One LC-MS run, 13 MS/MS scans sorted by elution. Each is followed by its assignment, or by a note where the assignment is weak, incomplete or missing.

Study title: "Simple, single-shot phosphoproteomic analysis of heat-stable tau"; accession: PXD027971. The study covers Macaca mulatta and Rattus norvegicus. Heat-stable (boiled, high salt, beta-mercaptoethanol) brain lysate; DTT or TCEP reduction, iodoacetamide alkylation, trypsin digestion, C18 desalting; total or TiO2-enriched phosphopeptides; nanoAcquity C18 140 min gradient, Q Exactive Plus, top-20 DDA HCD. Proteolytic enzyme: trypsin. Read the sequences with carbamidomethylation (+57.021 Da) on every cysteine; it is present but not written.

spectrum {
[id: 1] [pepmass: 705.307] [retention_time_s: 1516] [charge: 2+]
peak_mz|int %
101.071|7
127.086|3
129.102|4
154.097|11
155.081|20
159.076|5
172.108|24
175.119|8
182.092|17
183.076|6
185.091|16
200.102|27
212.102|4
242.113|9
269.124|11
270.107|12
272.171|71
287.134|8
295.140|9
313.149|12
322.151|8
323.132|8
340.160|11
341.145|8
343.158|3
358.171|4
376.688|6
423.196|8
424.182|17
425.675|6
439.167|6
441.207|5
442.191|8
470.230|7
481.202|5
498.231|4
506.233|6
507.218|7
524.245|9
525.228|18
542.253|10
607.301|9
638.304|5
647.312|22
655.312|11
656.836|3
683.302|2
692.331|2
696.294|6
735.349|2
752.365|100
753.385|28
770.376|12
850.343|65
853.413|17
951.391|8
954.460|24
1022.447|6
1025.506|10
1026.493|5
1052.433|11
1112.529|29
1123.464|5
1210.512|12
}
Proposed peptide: QASATTPGQES[Phospho]PR
Probability correct: 0.99
Fragment annotation: 175.12 is y1 | 272.17 is y2 | 439.17 is y3 | 850.34 is y7 | 425.68 is y7 2+ | 951.39 is y8 | 1052.43 is y9 | 1123.46 is y10 | 1210.51 is y11 | 200.10 is b2 | 287.13 is b3 | 358.17 is b4 | 470.23 is y4-H3PO4 | 655.31 is y6-H3PO4 | 752.37 is y7-H3PO4 | 376.69 is y7-H3PO4 2+ | 853.41 is y8-H3PO4 | 954.46 is y9-H3PO4 | 1025.51 is y10-H3PO4 | 1112.53 is y11-H3PO4 | 182.09 is b2-H2O | 183.08 is b2-NH3 | 269.12 is b3-H2O | 270.11 is b3-NH3 | 340.16 is b4-H2O | 341.15 is b4-NH3 | 441.21 is b5-H2O | 442.19 is b5-NH3 | 542.25 is b6-H2O | 101.07 is a1 | 172.11 is a2 | 696.29 is prec-H2O 2+ | 127.09 is int. PG-CO | 155.08 is int. PG | 159.08 is int. AS

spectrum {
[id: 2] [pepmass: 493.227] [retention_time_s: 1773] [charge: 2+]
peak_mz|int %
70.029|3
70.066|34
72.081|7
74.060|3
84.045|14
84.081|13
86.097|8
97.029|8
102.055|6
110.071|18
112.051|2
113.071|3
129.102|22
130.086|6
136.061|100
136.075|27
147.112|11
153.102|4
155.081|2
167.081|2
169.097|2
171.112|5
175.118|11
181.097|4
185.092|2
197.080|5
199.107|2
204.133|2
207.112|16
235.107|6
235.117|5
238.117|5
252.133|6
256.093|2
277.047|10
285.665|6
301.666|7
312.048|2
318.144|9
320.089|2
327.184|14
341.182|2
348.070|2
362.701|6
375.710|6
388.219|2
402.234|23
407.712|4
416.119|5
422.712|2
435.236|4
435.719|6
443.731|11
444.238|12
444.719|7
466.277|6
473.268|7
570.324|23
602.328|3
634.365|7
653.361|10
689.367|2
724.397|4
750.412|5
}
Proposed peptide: YAT[Phospho]PAPSAK
Probability correct: 0.85
Fragment annotation: 147.11 is y1 | 402.23 is y4 | 473.27 is y5 | 570.32 is y6 | 285.67 is y6 2+ | 235.11 is b2 | 416.12 is b3 | 129.10 is y1-H2O | 130.09 is y1-NH3 | 653.36 is y7-H3PO4 | 327.18 is y7-H3PO4 2+ | 724.40 is y8-H3PO4 | 362.70 is y8-H3PO4 2+ | 318.14 is b3-H3PO4 | 207.11 is a2 | 444.24 is prec-H3PO4 2+ | 70.07 is P immonium | 84.08 is K-NH3 immonium | 136.08 is Y immonium

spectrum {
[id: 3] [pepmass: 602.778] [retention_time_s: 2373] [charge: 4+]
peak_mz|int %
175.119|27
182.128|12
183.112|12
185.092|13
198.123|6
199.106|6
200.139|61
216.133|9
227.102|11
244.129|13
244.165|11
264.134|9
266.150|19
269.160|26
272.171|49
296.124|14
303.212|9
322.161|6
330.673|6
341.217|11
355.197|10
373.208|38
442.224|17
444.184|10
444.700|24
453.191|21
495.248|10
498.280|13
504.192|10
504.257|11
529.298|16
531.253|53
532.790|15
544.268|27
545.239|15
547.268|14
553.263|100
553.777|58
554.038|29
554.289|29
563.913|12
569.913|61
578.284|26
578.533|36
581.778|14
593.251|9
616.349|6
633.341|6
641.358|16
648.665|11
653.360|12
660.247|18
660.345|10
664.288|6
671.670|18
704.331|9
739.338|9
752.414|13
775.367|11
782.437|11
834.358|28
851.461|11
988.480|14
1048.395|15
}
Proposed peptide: unidentified

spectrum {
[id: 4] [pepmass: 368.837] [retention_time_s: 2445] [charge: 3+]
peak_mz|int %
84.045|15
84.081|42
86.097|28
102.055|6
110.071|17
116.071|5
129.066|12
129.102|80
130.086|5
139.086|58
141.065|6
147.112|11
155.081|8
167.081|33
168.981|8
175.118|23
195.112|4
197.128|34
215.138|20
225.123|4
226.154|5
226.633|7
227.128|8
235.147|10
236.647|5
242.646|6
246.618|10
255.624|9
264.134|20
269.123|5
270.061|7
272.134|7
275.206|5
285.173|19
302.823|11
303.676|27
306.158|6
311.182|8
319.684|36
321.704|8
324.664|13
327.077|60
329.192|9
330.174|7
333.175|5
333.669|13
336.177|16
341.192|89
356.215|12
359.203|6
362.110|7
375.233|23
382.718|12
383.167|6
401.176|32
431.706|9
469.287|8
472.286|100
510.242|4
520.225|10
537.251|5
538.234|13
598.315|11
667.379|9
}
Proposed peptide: no reliable match

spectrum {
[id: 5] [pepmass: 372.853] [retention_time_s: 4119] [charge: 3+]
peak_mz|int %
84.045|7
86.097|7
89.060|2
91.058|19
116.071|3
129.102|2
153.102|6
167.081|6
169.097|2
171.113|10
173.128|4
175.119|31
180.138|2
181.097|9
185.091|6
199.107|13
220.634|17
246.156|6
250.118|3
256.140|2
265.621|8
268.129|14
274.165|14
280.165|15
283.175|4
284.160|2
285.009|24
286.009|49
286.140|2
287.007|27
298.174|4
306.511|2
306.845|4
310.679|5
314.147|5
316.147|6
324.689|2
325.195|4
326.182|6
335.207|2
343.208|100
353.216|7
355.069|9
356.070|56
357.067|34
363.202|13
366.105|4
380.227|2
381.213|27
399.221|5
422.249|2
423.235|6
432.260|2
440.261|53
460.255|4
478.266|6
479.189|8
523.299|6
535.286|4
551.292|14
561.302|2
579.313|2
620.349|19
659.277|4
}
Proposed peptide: TPSLPT[Phospho]PPAR
Probability correct: 0.70
Competing matches: T[Phospho]PSLPTPPAR [0.15]; TPS[Phospho]LPTPPAR [0.15]
The fragments leave the site open.
Fragment annotation for the leading candidate: 175.12 is y1 | 246.16 is y2 | 343.21 is y3 | 440.26 is y4 | 220.63 is y4 2+ | 199.11 is b2 | 286.14 is b3 | 399.22 is b4 | 325.20 is y3-H2O | 326.18 is y3-NH3 | 422.25 is y4-H2O | 423.24 is y4-NH3 | 523.30 is y5-H3PO4 | 620.35 is y6-H3PO4 | 310.68 is y6-H3PO4 2+ | 181.10 is b2-H2O | 268.13 is b3-H2O | 381.21 is b4-H2O | 478.27 is b5-H2O | 579.31 is b6-H3PO4 | 659.28 is b6-H2O | 171.11 is a2 | 167.08 is int. PS-H2O | 169.10 is int. PA | 185.09 is int. PS | 280.17 is int. PSL-H2O | 298.17 is int. PSL | 479.19 is int. SLPT[Phospho] | 86.10 is L/I immonium

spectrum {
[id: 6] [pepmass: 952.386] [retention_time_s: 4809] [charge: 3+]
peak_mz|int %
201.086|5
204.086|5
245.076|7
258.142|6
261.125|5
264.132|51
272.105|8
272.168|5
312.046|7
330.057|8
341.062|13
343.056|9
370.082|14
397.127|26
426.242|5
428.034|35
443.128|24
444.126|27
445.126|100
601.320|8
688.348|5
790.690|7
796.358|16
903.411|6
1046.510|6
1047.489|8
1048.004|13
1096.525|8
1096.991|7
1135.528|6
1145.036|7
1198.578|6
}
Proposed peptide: unidentified

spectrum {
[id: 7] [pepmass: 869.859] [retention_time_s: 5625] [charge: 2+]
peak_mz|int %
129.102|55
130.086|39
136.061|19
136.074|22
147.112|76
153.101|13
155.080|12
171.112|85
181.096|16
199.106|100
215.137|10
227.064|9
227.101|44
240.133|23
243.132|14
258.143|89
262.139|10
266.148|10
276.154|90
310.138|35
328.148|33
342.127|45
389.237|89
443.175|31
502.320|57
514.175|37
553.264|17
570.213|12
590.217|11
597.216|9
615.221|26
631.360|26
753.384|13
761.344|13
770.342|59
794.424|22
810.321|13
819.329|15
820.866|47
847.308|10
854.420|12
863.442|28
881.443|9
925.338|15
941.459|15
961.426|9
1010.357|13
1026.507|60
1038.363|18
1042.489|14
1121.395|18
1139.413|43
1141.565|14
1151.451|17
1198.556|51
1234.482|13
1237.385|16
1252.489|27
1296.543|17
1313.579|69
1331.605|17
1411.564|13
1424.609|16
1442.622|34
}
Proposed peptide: TPEDGDYS[Phospho]YEIIEK
Probability correct: 0.99
Fragment annotation: 147.11 is y1 | 276.15 is y2 | 389.24 is y3 | 502.32 is y4 | 631.36 is y5 | 794.42 is y6 | 961.43 is y7 | 1296.54 is y10 | 1411.56 is y11 | 819.33 is y13 2+ | 199.11 is b2 | 328.15 is b3 | 443.18 is b4 | 615.22 is b6 | 1237.39 is b10 | 129.10 is y1-H2O | 130.09 is y1-NH3 | 258.14 is y2-H2O | 863.44 is y7-H3PO4 | 1026.51 is y8-H3PO4 | 1198.56 is y10-H3PO4 | 1313.58 is y11-H3PO4 | 1442.62 is y12-H3PO4 | 770.34 is y13-H3PO4 2+ | 810.32 is y13-H2O 2+ | 181.10 is b2-H2O | 310.14 is b3-H2O | 597.22 is b6-H2O | 847.31 is b8-H3PO4 | 1139.41 is b10-H3PO4 | 1252.49 is b11-H3PO4 | 171.11 is a2 | 820.87 is prec-H3PO4 2+ | 215.14 is int. EI-CO | 227.10 is int. PE | 243.13 is int. EI | 342.13 is int. PED | 514.18 is int. PEDGD | 136.07 is Y immonium

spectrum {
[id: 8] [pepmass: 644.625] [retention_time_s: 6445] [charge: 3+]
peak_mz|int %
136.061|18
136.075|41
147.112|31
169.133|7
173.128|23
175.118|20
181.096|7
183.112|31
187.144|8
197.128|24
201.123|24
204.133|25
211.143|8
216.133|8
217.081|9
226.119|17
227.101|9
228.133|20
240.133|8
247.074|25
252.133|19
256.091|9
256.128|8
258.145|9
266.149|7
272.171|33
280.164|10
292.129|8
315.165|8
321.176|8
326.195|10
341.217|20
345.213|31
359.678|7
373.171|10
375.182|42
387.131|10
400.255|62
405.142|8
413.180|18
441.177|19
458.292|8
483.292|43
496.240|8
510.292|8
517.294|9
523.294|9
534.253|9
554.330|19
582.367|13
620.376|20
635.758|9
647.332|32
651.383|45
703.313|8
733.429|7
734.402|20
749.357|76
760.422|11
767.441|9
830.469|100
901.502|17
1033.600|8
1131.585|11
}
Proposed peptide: MDSAVQAS[Phospho]LSLPAT[Phospho]PVGK
Probability correct: 0.70
Competing matches: MDSAVQASLS[Phospho]LPAT[Phospho]PVGK [0.30]
The fragments leave the site open.
Fragment annotation for the leading candidate: 147.11 is y1 | 204.13 is y2 | 400.26 is y4 | 749.36 is y7 | 375.18 is y7 2+ | 247.07 is b2 | 405.14 is b4 | 703.31 is b7 | 483.29 is y5-H3PO4 | 554.33 is y6-H3PO4 | 651.38 is y7-H3PO4 | 326.20 is y7-H3PO4 2+ | 1131.59 is y11-H3PO4 | 387.13 is b4-H2O | 240.13 is int. SAV-H2O | 258.15 is int. SAV | 373.17 is int. DSAV

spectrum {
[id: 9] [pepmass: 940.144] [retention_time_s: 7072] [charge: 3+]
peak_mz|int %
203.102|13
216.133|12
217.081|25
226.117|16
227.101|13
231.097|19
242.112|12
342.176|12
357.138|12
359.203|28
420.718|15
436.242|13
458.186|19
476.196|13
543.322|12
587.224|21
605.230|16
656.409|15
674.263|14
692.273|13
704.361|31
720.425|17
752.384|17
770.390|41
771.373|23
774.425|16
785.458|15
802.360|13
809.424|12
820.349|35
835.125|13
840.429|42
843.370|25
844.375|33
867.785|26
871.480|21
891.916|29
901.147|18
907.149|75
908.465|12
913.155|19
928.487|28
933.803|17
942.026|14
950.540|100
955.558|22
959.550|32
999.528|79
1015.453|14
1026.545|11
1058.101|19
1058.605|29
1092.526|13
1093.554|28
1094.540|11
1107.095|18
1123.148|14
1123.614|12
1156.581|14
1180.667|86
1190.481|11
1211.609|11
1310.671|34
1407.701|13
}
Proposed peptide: unidentified

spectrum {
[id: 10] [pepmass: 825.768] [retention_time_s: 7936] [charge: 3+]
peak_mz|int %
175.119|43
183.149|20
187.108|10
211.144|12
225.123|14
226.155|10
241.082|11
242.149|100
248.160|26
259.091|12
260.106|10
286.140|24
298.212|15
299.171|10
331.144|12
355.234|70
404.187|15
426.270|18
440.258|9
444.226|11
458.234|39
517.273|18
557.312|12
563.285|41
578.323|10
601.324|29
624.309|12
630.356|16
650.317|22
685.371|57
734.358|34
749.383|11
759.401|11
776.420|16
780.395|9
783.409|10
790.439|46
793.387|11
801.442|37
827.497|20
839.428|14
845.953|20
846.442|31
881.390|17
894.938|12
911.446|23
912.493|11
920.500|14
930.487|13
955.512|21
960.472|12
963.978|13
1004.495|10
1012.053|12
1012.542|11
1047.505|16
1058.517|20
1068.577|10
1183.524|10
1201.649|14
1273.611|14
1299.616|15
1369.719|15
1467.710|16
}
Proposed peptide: IQLIAMQPIPAPPVQRPS[Phospho]PADR
Probability correct: 0.90
Fragment annotation: 175.12 is y1 | 458.23 is y4 | 1299.62 is y11 | 650.32 is y11 2+ | 1467.71 is y13 | 734.36 is y13 2+ | 839.43 is y15 2+ | 1004.50 is y18 2+ | 242.15 is b2 | 355.23 is b3 | 624.31 is y6-H3PO4 | 1201.65 is y11-H3PO4 | 601.32 is y11-H3PO4 2+ | 685.37 is y13-H3PO4 2+ | 790.44 is y15-H3PO4 2+ | 894.94 is y16-NH3 2+ | 955.51 is y18-H3PO4 2+ | 1012.05 is y19-H3PO4 2+ | 225.12 is b2-NH3 | 183.15 is int. PI-CO | 211.14 is int. PI | 260.11 is int. MQ | 298.21 is int. LIA | 331.14 is int. AMQ | 426.27 is int. QLIA | 444.23 is int. IAMQ

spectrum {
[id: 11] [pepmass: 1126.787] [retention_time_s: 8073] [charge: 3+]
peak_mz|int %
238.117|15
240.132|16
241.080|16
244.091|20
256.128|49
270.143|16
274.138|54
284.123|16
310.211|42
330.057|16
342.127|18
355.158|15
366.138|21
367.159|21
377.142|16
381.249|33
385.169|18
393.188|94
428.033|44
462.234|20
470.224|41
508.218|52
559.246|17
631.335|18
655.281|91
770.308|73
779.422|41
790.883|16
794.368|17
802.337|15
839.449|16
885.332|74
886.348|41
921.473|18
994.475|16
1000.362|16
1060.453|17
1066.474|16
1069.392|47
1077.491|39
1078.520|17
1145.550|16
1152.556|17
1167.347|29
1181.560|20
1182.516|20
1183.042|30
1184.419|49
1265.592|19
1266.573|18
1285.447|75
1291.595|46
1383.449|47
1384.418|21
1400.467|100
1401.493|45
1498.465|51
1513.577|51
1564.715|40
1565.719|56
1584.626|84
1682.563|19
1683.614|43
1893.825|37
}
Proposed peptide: GYSSLDQS[Phospho]PDEKPLVALDTDS[Phospho]DDDFDMSR
Probability correct: 0.50
Competing matches: GYSS[Phospho]LDQSPDEKPLVALDTDS[Phospho]DDDFDMSR [0.25]; GYS[Phospho]SLDQSPDEKPLVALDTDS[Phospho]DDDFDMSR [0.15]
The fragments leave the site open.
Fragment annotation for the leading candidate: 393.19 is y3 | 508.22 is y4 | 655.28 is y5 | 770.31 is y6 | 885.33 is y7 | 1000.36 is y8 | 1167.35 is y9 | 1383.45 is y11 | 1498.47 is y12 | 1682.56 is y14 | 1060.45 is y18 2+ | 1069.39 is y9-H3PO4 | 1184.42 is y10-H3PO4 | 1285.45 is y11-H3PO4 | 1400.47 is y12-H3PO4 | 1513.58 is y13-H3PO4 | 1584.63 is y14-H3PO4 | 1893.83 is y17-H3PO4 | 377.14 is b4-H2O | 244.09 is int. DQ | 310.21 is int. PLV | 342.13 is int. PDE | 381.25 is int. PLVA | 470.22 is int. PDEK

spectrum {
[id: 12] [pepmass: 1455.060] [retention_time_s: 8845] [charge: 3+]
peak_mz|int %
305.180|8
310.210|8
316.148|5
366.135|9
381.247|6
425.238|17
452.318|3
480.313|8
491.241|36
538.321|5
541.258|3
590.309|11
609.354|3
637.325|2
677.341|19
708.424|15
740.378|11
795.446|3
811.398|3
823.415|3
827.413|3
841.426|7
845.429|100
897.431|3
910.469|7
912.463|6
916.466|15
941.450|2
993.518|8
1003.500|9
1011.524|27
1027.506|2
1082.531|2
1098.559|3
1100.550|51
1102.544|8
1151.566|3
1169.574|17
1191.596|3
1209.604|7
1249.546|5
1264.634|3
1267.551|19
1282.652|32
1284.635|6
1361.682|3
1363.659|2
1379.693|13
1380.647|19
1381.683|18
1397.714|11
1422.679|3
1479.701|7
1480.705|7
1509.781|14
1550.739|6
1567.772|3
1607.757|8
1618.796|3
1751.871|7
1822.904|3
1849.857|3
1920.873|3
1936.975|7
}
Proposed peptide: unknown

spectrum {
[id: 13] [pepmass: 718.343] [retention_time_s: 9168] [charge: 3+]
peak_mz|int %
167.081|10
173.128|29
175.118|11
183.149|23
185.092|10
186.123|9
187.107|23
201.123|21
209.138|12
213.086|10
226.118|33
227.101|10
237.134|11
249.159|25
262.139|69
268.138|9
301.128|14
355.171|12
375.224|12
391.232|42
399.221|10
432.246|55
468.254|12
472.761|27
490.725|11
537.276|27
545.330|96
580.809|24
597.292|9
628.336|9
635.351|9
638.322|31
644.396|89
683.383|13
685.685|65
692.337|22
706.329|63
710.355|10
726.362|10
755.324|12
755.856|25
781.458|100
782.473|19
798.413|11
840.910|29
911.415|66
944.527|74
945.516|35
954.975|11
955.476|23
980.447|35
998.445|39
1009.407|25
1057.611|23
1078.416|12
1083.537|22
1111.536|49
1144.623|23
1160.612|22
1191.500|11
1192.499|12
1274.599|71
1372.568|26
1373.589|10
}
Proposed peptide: [Gln->pyro-Glu]-QRSLS[Phospho]TSGESLYHVLGLDK
Probability correct: 0.75
Competing matches: [Gln->pyro-Glu]-QRSLST[Phospho]SGESLYHVLGLDK [0.10]; [Gln->pyro-Glu]-QRSLSTS[Phospho]GESLYHVLGLDK [0.05]
The fragments leave the site open.
Fragment annotation for the leading candidate: 262.14 is y2 | 375.22 is y3 | 432.25 is y4 | 545.33 is y5 | 644.40 is y6 | 781.46 is y7 | 391.23 is y7 2+ | 944.53 is y8 | 472.76 is y8 2+ | 1057.61 is y9 | 1144.62 is y10 | 268.14 is b2 | 355.17 is b3 | 468.25 is b4 | 1009.41 is b9 | 1372.57 is b12 | 755.32 is b13 2+ | 628.34 is y11-H2O 2+ | 226.12 is b4-NH3 2+ | 537.28 is b5-H3PO4 | 638.32 is b6-H3PO4 | 911.42 is b9-H3PO4 | 998.45 is b10-H3PO4 | 1078.42 is b10-H2O | 1111.54 is b11-H3PO4 | 1191.50 is b11-H2O | 1192.50 is b11-NH3 | 1274.60 is b12-H3PO4 | 706.33 is b13-H3PO4 2+ | 755.86 is b14-H3PO4 2+ | 840.91 is b16-H3PO4 2+ | 954.98 is b18-H3PO4 2+ | 685.69 is prec-H3PO4 3+ | 173.13 is int. SL-CO | 201.12 is int. SL | 209.14 is int. HV-CO | 237.13 is int. HV | 301.13 is int. YH | 399.22 is int. LGLD | 955.48 is b18-H3PO4 2+ isotope